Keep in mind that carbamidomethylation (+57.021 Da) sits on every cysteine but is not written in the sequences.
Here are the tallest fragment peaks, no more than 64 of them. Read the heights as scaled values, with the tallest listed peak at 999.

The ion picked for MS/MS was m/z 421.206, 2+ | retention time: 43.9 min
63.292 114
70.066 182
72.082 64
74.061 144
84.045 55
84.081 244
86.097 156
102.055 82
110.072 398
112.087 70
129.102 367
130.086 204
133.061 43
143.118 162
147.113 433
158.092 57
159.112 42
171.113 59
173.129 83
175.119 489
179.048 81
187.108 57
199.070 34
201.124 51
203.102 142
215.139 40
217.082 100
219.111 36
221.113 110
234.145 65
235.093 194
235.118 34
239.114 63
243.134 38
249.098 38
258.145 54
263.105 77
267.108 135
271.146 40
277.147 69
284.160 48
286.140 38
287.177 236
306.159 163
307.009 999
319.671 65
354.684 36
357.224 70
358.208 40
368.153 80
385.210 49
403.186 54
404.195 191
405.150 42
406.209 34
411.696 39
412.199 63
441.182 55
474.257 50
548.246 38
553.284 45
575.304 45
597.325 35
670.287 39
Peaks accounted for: 70.066 = immonium P, 74.061 = immonium T, 84.045 = immonium E-H2O, 84.081 = immonium K-NH3, 102.055 = immonium E, 110.072 = immonium H, 129.102 = y1-H2O, 130.086 = y1-NH3, 147.113 = y1, 239.114 = a2, 249.098 = b2-H2O, 258.145 = y2-H2O, 267.108 = b2, 368.153 = b3, 412.199 = p-H2O 2+, 474.257 = y4, 548.246 = b5-H2O, 575.304 = y5
Top candidate: HETPTEK (85%); or other (15%)
Explained intensity: 36%
Neutral mass: 840.397 Da
Cleavage: one end was not made by the enzyme
Order not fixed by the main ion series: H1-E2, P4-E6

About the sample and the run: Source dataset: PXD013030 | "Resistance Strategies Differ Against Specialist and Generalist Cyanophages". Conditions of this sample: organism: Synechococcus; treatment: cyanophage infection. The peptides come from proteins digested with trypsin. Note that the data were acquired on Q Exactive with HCD fragmentation.